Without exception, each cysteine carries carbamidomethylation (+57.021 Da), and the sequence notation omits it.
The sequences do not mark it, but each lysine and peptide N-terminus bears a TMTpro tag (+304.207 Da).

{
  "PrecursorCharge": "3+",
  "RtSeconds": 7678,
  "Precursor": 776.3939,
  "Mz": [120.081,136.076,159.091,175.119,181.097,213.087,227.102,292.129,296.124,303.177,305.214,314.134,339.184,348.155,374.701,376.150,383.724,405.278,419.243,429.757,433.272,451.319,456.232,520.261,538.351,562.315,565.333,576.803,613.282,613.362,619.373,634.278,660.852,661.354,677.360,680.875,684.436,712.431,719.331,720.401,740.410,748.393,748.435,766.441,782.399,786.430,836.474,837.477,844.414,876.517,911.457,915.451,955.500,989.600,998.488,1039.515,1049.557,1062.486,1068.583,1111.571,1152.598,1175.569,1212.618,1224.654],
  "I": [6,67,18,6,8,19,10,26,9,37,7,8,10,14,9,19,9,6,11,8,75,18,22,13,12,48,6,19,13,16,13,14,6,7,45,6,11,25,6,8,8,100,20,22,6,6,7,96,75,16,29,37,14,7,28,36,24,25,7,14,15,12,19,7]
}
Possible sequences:
* DAAWYQLLM(ox)APLSEDQR | 0.99
Modifications: oxidation on M9; Molecular formula: C97[13C]7H160N24[15N]2O32S; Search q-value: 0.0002; Source protein: Importin-8 (IPO8, O15397); Protein positions: 972-988; Observed mass: 2326.160 Da; Order not shown by the fragments: D1-A3, P11-L12, S13-D15
Annotation: 175.119 is y1; 303.177 is y2; 634.278 is y5; 844.414 is y7; 915.451 is y8; 1062.486 is y9; 1175.569 is y10; 562.315 is b3; 748.393 is b4; 911.457 is b5; 1039.515 is b6; 1152.598 is b7; 998.488 is y9-CH4SO; 1111.571 is y10-CH4SO; 1224.654 is y11-CH4SO; 720.401 is a4; 136.076 is Imm-Y; 159.091 is Imm-W; 305.214 is whole tag

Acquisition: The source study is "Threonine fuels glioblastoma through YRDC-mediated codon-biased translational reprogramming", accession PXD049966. Sample origin: Homo sapiens. Experimental condition: strain: GSC456; material: glioblastoma stem cells; health: glioblastoma; fraction: 04. Protein cleavage by trypsin. The fragmentation method was HCD, and the measurements were made on Orbitrap Fusion Lumos.